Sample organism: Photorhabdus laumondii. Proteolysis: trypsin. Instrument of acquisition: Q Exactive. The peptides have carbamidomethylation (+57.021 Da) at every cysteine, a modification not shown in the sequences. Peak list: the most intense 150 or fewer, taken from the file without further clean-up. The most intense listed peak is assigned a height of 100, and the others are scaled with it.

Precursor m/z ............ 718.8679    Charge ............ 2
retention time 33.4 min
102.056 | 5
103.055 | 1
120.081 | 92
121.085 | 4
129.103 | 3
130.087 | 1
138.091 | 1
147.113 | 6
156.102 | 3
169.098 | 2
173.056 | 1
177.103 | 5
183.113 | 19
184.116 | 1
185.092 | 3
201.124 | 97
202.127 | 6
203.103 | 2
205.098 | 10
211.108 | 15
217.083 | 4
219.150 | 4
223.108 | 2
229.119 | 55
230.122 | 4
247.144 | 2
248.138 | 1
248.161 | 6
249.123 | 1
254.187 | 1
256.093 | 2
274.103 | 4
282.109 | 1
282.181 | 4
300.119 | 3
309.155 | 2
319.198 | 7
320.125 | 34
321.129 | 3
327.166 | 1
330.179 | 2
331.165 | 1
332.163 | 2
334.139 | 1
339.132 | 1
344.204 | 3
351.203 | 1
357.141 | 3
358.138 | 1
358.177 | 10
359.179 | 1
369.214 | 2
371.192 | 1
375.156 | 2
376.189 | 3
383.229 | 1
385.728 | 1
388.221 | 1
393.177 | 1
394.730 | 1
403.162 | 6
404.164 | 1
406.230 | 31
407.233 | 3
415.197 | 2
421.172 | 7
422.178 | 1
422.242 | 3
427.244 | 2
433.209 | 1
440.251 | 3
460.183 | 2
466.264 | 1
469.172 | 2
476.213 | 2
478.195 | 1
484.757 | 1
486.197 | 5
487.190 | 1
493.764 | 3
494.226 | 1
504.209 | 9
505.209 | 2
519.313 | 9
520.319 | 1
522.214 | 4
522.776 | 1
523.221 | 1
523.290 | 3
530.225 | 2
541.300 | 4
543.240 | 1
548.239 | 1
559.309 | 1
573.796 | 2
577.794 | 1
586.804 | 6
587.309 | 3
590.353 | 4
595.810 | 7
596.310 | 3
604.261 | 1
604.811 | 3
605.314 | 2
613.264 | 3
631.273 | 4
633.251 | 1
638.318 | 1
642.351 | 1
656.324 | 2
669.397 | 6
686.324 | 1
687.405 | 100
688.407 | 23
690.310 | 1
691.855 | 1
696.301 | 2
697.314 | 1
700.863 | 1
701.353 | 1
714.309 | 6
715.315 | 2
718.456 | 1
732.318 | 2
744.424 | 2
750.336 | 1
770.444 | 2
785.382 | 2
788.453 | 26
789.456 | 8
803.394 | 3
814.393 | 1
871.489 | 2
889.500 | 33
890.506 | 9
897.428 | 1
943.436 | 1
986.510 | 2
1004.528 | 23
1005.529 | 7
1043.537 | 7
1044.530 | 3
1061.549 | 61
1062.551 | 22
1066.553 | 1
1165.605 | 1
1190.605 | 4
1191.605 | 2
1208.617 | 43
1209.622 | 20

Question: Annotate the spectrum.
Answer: 147.113 -> y1 +K, 248.161 -> y2 +T, 319.198 -> y3 +A, 406.230 -> y4 +S, 519.313 -> y5 +I, 590.353 -> y6 +A, 687.405 -> y7 +P, 344.204 -> y7++, 788.453 -> y8 +T, 394.730 -> y8++, 889.500 -> y9 +T, 1004.528 -> y10 +D, 1061.549 -> y11 +G, 1208.617 -> y12 +F, 604.811 -> y12++, 229.119 -> b2 +EV, 376.189 -> b3 +F, 433.209 -> b4 +G, 548.239 -> b5 +D, 750.336 -> b7 +TT, 129.103 -> y1-H2O, 130.087 -> y1-NH3, 388.221 -> y4-H2O, 669.397 -> y7-H2O, 770.444 -> y8-H2O, 385.728 -> y8-H2O++, 871.489 -> y9-H2O, 986.510 -> y10-H2O, 493.764 -> y10-H2O++, 1043.537 -> y11-H2O, 1190.605 -> y12-H2O, 595.810 -> y12-H2O++, 211.108 -> b2-H2O, 358.177 -> b3-H2O, 415.197 -> b4-H2O, 530.225 -> b5-H2O, 631.273 -> b6-H2O, 732.318 -> b7-H2O, 102.056 -> a1, 201.124 -> a2, 169.098 -> internal-PA, 173.056 -> internal-GD, 177.103 -> internal-FG-CO, 185.092 -> internal-TT-H2O, 203.103 -> internal-TT, 205.098 -> internal-FG, 217.083 -> internal-DT, 219.150 -> internal-VF-CO, 247.144 -> internal-VF, 256.093 -> internal-GDT-H2O, 274.103 -> internal-GDT, 282.181 -> internal-PAI, 320.125 -> internal-FGD, 369.214 -> internal-PAIS, 371.192 -> internal-TTPA, 375.156 -> internal-GDTT, 383.229 -> internal-TPAI, 421.172 -> internal-FGDT, 440.251 -> internal-PAISA, 541.300 -> internal-PAISAT, 120.081 -> Imm-F, 121.085 -> Imm-F iso1, 202.127 -> a2 iso1, 230.122 -> b2 iso1, 321.129 -> internal-FGD iso1, 359.179 -> b3-H2O iso1, 407.233 -> y4 iso1, 422.178 -> internal-FGDT iso1, 520.319 -> y5 iso1, 596.310 -> y12-H2O++ iso1, 605.314 -> y12++ iso1, 688.407 -> y7 iso1, 789.456 -> y8 iso1, 890.506 -> y9 iso1, 1005.529 -> y10 iso1, 1044.530 -> y11-H2O iso1, 1062.551 -> y11 iso1, 1191.605 -> y12-H2O iso1, 1209.622 -> y12 iso1

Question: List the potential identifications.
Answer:
1) EVFGDTTPAISATK (high, 99%)

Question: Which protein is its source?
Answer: 3-oxoacyl-[acyl-carrier-protein] synthase 1 (fabB, A0A6L9JP37), residues 313 to 326.

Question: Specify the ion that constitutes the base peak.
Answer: Ion: y7. m/z: 687.405. Corresponds to the last 7 residues (PAISATK), charge 1+.